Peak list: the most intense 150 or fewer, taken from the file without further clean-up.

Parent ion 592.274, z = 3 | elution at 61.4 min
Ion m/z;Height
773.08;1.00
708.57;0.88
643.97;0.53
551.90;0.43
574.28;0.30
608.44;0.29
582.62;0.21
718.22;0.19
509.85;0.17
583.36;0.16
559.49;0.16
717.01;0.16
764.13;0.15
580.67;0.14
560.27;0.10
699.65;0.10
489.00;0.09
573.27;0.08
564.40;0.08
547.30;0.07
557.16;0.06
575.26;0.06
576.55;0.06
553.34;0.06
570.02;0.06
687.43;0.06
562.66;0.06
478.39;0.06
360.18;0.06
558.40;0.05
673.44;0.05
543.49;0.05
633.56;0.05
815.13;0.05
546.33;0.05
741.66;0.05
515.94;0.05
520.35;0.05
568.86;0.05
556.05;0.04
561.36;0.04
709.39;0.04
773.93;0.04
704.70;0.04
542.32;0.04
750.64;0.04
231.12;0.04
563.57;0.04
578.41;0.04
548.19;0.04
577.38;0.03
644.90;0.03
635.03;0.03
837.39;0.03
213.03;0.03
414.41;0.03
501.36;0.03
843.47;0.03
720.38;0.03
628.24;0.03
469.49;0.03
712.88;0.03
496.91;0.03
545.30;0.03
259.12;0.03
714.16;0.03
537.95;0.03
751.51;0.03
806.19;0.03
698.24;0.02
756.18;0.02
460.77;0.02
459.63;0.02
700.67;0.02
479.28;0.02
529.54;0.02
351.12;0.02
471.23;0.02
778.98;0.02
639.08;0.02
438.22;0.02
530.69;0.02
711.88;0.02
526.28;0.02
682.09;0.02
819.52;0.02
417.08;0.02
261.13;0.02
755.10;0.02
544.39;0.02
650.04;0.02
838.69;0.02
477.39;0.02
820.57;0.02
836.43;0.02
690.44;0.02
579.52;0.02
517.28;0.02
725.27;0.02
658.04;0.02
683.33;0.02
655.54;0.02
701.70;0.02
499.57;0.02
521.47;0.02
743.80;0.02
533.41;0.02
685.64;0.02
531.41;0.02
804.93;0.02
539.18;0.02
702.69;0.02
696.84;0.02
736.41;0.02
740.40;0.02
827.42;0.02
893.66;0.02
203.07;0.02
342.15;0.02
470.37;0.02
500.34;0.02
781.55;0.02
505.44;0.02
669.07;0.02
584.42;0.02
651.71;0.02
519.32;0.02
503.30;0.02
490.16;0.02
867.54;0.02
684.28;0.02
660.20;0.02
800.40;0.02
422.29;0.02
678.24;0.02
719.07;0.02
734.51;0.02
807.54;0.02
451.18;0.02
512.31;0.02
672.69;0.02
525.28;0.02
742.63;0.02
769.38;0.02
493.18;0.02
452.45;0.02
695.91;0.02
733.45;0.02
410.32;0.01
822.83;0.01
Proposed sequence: [+27.9949]-AMEEALFQHFMHQK (85%) or something unlisted (15%)
Modifications: formylation on the N-terminus
Formula: C79H115N21O22S2
Bonds covered: 5 of 13
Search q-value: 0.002
Species: Homo sapiens
Neutral mass: 1773.800 Da
Residues whose order the peaks leave open: A5-L6, F7-K14
Ions assigned: 773.08 [y12(2+)], 708.57 [y11(2+)], 643.97 [y10(2+)], 551.90 [y8(2+)], 559.49 [y13(3+)], 764.13 [y12-18(2+)], 489.00 [b4], 360.18 [b3], 231.12 [b2], 490.16 [b4 isotope]

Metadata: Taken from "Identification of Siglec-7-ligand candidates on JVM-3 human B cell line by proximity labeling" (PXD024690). The analysed material came from Homo sapiens. Proximity labeling was used to identify Siglec-7 counterreceptor proteins on the chronic lymphocytic leukemia B cell line JVM-3. Cells were labeled with peroxidase-complexed wild-type Siglec-7-Fc or the binding-deficient Siglec-7(R124A)-Fc control, and biotinylated proteins were captured and identified by LC-MS/MS. Siglec-7-Fc/anti-FLAG-HRP proximity biotin-tyramide labeling of JVM-3 cells; streptavidin pull-down, short SDS-PAGE, in-gel trypsin digestion; LC-MS/MS on Orbitrap Elite. Experimental condition: strain: JVM-3; material: cells; treatment: Siglec-7-Fc bait; extract: streptavidin pull-down of proximity-biotinylated proteins. Protein digestion was performed with trypsin. Fragmentation: CID; instrument: LTQ Orbitrap Elite. Fragment m/z values are accurate only to about 0.5.